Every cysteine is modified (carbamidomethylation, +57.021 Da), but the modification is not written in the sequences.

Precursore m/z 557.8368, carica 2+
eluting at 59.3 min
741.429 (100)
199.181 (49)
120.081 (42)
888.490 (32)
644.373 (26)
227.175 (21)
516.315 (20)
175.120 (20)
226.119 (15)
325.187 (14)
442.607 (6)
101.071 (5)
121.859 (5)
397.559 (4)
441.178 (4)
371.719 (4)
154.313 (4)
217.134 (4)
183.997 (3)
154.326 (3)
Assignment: LLFPQVIER
Match confidence: near certain, 99%
Elemental formula: C53H87N13O13 | Theoretical neutral mass: 1113.6546 Da | Error: +4.0 ppm | Matched intensity: 90% | Bonds covered: 5 of 8 | Residues whose order the peaks leave open: V6-E8
Explained peaks: y6 (741.429) | a2 (199.181) | F immonium (120.081) | y7 (888.490) | y5 (644.373) | b2 (227.175) | y4 (516.315) | y1 (175.120) | internal PQ (226.119) | internal PQV (325.187) | Q immonium (101.071)

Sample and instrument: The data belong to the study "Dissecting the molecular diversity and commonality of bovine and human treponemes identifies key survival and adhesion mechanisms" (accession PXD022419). enzyme=trypsin. Measurements were performed with Q Exactive as the instrument.